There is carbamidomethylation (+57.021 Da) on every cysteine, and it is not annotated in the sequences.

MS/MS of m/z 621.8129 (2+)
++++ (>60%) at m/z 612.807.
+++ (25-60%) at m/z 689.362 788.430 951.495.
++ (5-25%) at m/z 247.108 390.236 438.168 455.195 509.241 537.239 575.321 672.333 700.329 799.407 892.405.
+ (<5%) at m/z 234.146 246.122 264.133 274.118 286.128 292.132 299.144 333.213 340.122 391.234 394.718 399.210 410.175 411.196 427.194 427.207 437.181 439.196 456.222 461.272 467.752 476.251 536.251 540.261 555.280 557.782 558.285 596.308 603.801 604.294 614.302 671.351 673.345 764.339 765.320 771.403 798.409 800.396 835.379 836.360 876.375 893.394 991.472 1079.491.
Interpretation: QYYVNNAGVSK
Confidence in the match: 99%
Formula: C55H83N15O18
Monoisotopic mass: 1241.6041 Da
Precursor error: +5.8 ppm
Backbone bonds with an ion: 9 of 10
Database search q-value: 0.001
Neutral mass: 1241.611 Da
Peptide ends: one end was not made by the enzyme
Annotated peaks: p-H2O(2+) = 612.807; y7 = 689.362; y9 = 951.495; y8 = 788.430; y6 = 575.321; b3-NH3 = 438.168; b4-NH3 = 537.239; b3 = 455.195; y4 = 390.236; b8-H2O = 892.405; y7-NH3 = 672.333; y5 = 461.272; y9(2+) = 476.251; a2 = 264.133; y2 = 234.146; b2 = 292.132; b7-NH3 = 836.360; b9-H2O = 991.472; b6-NH3 = 765.320; b4-H2O = 536.251; y8-NH3 = 771.403; b7-H2O = 835.379; b10-NH3 = 1079.491; b3-H2O = 437.181; b6-H2O = 764.339; b2-H2O = 274.118; y10(2+) = 557.782; y10(2+) 13C = 558.285; y8(2+) = 394.718; y3 = 333.213; y7-H2O = 671.351

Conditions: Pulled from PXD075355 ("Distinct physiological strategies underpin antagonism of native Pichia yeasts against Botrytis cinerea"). Species in the dataset: Pichia kudriavzevii and Pichia kluyveri. Conditions of this sample: material: cells from culture; treatment: mono-culture. Enzymatic digestion was performed using trypsin. For these measurements the instrument was timsTOF Pro.